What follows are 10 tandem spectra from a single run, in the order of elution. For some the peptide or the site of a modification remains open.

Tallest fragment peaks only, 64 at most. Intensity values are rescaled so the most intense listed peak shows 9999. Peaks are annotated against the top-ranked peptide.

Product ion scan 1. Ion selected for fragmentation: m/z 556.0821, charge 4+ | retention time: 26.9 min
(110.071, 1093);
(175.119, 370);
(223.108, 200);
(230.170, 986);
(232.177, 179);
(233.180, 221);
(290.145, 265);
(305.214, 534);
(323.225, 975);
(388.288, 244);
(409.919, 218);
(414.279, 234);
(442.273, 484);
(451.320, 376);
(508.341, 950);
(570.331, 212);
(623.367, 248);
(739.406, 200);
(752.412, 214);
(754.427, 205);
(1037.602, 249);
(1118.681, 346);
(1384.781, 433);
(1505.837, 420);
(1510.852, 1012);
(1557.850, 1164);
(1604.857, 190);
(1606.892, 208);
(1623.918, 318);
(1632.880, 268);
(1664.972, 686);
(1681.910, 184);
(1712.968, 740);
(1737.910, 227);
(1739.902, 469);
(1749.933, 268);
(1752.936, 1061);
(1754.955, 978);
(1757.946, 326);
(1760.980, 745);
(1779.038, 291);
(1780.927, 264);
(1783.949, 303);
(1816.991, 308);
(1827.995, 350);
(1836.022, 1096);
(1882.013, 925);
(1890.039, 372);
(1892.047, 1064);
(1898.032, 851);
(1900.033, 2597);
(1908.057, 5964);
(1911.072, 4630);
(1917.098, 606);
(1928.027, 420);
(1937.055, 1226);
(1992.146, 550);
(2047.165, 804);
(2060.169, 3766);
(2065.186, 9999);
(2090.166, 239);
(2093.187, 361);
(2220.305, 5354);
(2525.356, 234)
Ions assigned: -
Peptide: unknown

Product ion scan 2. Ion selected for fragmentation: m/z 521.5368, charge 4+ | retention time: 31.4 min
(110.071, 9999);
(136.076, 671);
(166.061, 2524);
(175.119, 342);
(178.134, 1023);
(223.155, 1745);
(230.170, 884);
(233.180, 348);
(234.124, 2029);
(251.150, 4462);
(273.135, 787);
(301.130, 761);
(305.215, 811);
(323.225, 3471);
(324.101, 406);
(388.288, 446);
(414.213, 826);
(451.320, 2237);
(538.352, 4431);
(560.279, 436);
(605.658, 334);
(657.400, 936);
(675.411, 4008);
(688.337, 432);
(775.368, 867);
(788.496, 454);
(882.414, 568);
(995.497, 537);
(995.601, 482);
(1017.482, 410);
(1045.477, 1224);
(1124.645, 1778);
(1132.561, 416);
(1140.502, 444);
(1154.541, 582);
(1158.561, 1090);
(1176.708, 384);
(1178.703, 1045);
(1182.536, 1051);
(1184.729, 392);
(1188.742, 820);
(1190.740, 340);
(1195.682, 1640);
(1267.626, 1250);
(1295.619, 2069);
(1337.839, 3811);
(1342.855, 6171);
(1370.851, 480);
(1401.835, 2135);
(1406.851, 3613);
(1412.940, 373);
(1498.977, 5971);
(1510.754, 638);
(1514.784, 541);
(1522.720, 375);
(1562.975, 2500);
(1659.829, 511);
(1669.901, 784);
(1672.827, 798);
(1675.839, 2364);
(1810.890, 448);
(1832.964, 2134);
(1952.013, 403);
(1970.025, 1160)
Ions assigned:
m/z 175.119: y1 +R
m/z 560.279: y4 +EQQ
m/z 688.337: y5 +Q
m/z 775.368: y6 +S
m/z 995.601: b3 +[TMTpro]-EK[TMTpro]E
m/z 1124.645: b4 +E
m/z 1195.682: b5 +A
m/z 414.213: y3-NH3
m/z 305.215: tag ion
Peptide: [TMTpro]-EK[TMTpro]EEALSQEQQR (probable, 90%)
Modifications: a TMTpro tag on the N-terminus and a TMTpro tag on K2
Mass error: -1.0 ppm
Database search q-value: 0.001

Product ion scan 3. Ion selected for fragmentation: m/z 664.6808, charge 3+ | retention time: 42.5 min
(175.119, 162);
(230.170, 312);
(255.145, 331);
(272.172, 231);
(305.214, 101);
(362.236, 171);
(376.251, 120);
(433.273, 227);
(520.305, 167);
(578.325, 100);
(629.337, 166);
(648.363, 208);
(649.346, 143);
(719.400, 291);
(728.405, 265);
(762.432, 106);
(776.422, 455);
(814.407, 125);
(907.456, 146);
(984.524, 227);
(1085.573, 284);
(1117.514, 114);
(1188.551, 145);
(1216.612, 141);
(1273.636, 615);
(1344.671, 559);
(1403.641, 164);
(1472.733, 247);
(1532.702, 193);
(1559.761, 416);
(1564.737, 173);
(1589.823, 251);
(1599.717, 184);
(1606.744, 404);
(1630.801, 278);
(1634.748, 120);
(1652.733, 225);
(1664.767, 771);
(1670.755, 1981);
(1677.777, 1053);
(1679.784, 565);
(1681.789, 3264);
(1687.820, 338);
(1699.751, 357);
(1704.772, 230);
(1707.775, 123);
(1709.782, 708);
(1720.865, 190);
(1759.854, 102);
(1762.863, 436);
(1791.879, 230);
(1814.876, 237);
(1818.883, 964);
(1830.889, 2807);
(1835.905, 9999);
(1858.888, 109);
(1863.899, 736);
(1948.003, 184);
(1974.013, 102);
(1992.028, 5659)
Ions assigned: -
Peptide: unidentified

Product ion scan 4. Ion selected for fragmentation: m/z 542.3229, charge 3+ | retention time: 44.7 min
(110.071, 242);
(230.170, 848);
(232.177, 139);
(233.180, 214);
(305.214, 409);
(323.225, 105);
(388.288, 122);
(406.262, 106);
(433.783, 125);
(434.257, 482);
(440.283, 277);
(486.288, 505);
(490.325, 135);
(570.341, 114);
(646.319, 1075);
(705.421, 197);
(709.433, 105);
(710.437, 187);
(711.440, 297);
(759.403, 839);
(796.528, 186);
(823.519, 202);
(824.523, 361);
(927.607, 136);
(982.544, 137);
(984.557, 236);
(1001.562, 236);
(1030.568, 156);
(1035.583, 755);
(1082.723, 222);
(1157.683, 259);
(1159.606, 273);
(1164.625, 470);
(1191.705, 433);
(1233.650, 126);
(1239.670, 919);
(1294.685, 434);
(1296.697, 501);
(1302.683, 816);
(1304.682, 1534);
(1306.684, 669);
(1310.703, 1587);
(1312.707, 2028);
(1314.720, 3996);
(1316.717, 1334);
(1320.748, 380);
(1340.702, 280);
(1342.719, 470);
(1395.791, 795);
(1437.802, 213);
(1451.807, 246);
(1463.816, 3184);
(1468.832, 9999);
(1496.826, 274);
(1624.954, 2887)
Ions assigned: -
Peptide: unknown

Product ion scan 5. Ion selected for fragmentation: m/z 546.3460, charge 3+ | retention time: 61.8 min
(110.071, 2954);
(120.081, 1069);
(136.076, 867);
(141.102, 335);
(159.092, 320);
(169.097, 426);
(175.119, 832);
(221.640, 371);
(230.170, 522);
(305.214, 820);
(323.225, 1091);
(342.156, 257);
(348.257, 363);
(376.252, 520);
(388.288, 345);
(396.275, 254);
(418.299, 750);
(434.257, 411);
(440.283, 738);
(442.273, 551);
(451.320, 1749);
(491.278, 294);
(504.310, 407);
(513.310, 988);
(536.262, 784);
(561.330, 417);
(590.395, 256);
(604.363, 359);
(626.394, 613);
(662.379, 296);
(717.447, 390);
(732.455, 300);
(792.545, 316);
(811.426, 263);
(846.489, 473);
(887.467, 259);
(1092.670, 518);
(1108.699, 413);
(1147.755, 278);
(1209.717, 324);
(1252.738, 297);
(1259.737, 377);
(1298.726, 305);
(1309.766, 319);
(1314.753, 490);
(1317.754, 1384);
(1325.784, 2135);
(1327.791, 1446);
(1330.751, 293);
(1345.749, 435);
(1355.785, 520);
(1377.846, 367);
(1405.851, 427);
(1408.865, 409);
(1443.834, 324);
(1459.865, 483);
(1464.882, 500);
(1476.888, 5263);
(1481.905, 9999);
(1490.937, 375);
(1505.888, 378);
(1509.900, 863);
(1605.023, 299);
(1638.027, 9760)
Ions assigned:
m/z 175.119: y1 +R
m/z 396.275: y4^2 +AIK[TMTpro]
m/z 491.278: b2 +[TMTpro]-GE
m/z 604.363: b3 +L
m/z 717.447: b4 +L
m/z 846.489: b5 +E
m/z 590.395: y2-NH3
m/z 305.214: tag ion
Peptide: [TMTpro]-GELLEAIK[TMTpro]R (probable, 90%)
Modifications: a TMTpro tag on the N-terminus and a TMTpro tag on K8
Mass error: -0.4 ppm
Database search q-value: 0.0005

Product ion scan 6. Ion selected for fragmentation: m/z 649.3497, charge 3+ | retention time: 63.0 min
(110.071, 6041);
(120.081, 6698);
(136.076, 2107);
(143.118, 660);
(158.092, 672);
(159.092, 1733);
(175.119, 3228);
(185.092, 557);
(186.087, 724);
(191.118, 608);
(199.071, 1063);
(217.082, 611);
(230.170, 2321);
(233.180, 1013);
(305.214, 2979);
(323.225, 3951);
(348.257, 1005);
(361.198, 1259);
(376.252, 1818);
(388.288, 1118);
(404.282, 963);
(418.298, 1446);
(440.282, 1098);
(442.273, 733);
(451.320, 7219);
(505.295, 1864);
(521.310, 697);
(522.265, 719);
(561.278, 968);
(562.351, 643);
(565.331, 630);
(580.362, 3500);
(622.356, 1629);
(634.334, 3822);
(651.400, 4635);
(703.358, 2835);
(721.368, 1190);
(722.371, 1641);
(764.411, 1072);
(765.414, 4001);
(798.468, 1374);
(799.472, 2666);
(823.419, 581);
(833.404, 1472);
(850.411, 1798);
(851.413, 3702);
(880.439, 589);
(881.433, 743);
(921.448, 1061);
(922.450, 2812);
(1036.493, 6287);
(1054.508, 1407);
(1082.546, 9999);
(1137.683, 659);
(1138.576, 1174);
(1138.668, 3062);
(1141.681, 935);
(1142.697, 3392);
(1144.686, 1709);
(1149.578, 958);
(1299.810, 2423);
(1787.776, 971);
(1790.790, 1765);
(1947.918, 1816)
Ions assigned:
m/z 451.320: y1 +K[TMTpro]
m/z 580.362: y2 +E
m/z 651.400: y3 +A
m/z 798.468: y4 +F
m/z 376.252: b1 +[TMTpro]-A
m/z 505.295: b2 +E
m/z 634.334: b3 +E
m/z 721.368: b4 +S
m/z 850.411: b5 +E
m/z 921.448: b6 +A
m/z 562.351: y2-H2O
m/z 703.358: b4-H2O
m/z 348.257: a1
m/z 120.081: imm(F)
m/z 305.214: tag ion
Peptide: [TMTpro]-AEESEANIFAEK[TMTpro] (confident, 99%)
Modifications: a TMTpro tag on the N-terminus and a TMTpro tag on K12
Mass error: -0.9 ppm
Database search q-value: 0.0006

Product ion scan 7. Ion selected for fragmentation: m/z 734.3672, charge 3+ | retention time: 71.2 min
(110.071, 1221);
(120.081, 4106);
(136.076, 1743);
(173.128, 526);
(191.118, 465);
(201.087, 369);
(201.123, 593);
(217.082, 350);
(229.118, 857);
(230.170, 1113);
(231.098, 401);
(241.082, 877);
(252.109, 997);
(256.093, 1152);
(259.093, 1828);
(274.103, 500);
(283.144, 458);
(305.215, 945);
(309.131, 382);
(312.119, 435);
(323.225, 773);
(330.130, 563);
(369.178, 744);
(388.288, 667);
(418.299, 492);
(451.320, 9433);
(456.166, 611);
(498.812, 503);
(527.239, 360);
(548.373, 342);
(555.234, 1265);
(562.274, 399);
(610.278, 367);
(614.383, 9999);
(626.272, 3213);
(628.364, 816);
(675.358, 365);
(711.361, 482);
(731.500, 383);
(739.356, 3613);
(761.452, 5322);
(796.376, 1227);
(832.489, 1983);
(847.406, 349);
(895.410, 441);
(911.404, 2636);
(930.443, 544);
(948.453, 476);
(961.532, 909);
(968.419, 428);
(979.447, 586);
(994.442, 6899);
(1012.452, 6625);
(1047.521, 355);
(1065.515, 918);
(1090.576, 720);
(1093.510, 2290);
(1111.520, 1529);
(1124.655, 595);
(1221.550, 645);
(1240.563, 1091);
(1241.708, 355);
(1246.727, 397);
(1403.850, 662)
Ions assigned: -
Peptide: no peptide assigned

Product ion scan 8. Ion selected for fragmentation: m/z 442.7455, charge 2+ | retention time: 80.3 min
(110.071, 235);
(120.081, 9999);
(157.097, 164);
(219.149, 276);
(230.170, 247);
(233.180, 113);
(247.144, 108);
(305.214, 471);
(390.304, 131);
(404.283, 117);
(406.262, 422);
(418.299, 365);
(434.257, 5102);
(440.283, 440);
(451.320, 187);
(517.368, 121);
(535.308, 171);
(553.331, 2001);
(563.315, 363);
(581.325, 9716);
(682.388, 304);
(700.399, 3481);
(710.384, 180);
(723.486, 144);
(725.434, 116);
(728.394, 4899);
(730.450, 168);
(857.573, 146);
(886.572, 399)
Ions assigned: -
Peptide: no confident match

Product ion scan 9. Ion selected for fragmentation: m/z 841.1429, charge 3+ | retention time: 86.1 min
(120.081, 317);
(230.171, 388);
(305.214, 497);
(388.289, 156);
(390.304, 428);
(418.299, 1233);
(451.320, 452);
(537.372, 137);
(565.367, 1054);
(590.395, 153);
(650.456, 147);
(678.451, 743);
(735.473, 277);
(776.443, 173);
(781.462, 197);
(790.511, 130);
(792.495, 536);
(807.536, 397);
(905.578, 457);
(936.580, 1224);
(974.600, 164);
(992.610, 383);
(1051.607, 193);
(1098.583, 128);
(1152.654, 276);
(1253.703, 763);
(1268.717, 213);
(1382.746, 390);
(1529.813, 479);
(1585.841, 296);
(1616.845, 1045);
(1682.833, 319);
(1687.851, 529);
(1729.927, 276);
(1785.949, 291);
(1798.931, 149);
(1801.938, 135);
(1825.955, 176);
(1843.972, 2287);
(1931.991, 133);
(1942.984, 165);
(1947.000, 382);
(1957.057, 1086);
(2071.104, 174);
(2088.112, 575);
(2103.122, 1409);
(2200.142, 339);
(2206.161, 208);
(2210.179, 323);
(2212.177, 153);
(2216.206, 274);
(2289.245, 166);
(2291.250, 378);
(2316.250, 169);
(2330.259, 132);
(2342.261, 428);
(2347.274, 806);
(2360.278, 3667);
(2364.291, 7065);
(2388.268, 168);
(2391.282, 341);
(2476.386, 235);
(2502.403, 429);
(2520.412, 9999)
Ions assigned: -
Peptide: unassigned

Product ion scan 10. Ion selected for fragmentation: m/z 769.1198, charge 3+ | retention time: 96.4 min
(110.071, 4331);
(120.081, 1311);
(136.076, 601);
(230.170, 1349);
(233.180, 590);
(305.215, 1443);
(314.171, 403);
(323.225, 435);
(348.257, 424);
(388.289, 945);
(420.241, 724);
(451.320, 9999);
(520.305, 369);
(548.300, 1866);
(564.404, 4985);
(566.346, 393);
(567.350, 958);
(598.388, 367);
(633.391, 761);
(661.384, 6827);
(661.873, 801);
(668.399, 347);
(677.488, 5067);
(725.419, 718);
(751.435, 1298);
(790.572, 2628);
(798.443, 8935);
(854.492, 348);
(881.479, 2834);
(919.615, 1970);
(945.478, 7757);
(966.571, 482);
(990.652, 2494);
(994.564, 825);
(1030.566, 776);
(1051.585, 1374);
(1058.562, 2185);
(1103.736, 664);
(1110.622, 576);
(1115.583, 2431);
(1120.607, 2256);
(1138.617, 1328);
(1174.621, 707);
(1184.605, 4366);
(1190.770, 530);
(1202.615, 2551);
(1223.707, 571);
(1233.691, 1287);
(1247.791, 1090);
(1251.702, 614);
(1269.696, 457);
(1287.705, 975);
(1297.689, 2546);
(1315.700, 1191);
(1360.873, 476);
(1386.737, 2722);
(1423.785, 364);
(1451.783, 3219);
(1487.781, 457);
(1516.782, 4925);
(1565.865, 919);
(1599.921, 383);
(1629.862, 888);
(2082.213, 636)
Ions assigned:
m/z 451.320: y1 +K[TMTpro]
m/z 564.404: y2 +L
m/z 677.488: y3 +L
m/z 790.572: y4 +I
m/z 919.615: y5 +E
m/z 990.652: y6 +A
m/z 1103.736: y7 +L
m/z 1190.770: y8 +S
m/z 1247.791: y9 +G
m/z 1360.873: y10 +I
m/z 420.241: b1 +[TMTpro]-D
m/z 548.300: b3 +GA
m/z 661.384: b4 +L
m/z 798.443: b5 +H
m/z 945.478: b6 +M[Oxidation]
m/z 1058.562: b7 +I
m/z 1115.583: b8 +G
m/z 1202.615: b9 +S
m/z 1315.700: b10 +L
m/z 1386.737: b11 +A
m/z 881.479: b6-CH4SO
m/z 994.564: b7-CH4SO
m/z 1051.585: b8-CH4SO
m/z 1138.617: b9-CH4SO
m/z 1184.605: b9-H2O
m/z 1251.702: b10-CH4SO
m/z 1297.689: b10-H2O
m/z 1451.783: b12-CH4SO
m/z 520.305: a3
m/z 633.391: a4
m/z 1030.566: a7
m/z 1174.621: a9
m/z 1287.705: a10
m/z 314.171: int(LAE)
m/z 110.071: imm(H)
m/z 305.215: tag ion
Peptide: [TMTpro]-DGALHM[Oxidation]IGSLAEILLK[TMTpro] (confident, 99%)
Modifications: a TMTpro tag on the N-terminus, oxidation on M6 and a TMTpro tag on K16
Mass error: +0.1 ppm
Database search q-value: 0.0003

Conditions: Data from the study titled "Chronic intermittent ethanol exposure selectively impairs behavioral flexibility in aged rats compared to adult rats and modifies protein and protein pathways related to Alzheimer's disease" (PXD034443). Taxon: Rattus norvegicus. The sample: material: hippocampus; time: young adult (8 weeks old at start); tmt mix: ethanol gavage and water gavage rats; fraction: 15. The peptides come from proteins digested with trypsin. Spectra from Q Exactive HF.